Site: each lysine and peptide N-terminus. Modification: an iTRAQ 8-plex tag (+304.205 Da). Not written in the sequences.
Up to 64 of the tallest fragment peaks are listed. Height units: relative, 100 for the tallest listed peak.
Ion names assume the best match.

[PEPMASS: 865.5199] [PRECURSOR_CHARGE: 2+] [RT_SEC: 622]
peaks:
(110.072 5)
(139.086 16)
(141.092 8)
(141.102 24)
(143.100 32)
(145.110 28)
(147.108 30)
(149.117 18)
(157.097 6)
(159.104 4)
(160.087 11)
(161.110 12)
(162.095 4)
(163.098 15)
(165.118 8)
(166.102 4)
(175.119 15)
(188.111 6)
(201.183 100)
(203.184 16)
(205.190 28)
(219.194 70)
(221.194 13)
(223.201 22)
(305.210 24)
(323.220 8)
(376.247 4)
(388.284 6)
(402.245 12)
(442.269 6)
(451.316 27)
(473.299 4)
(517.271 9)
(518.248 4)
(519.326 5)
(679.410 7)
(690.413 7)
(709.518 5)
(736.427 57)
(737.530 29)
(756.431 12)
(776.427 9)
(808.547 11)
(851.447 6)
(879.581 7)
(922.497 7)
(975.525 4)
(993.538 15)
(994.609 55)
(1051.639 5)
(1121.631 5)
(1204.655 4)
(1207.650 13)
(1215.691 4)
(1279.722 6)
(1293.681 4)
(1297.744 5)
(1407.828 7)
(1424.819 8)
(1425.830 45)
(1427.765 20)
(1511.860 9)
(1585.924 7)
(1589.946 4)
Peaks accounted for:
305.210 → tag ion
451.316 → y1
679.410 → y3
709.518 → a1
736.427 → y4
808.547 → b2
851.447 → y5
879.581 → b3
922.497 → y6
975.525 → y7-H2O
993.538 → y7
994.609 → b4
1051.639 → b5
1279.722 → b7
Peptide: KAADGPMK
Confidence in the match: very strong, 99%
Lower-ranked matches: nothing close
Theoretical neutral mass: 1729.0325 Da | Explained intensity: 24% | Backbone bonds with an ion: 6 of 7 | Observed mass: 1729.025 Da

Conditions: The sample is from Acanthochromis polyacanthus. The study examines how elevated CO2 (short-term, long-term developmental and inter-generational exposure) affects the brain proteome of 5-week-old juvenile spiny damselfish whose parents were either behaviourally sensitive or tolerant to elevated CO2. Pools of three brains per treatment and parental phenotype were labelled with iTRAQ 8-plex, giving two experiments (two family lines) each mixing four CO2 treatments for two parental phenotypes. The sample: material: whole brain; time: juvenile, 5 weeks old; extract: protein, tryptic peptides, SCX fractionated; mixed channels: control and elevated CO2 (short-term, long-term, inter-generational) for sensitive and tolerant parental phenotypes. The protease used was trypsin. Run on Q Exactive HF.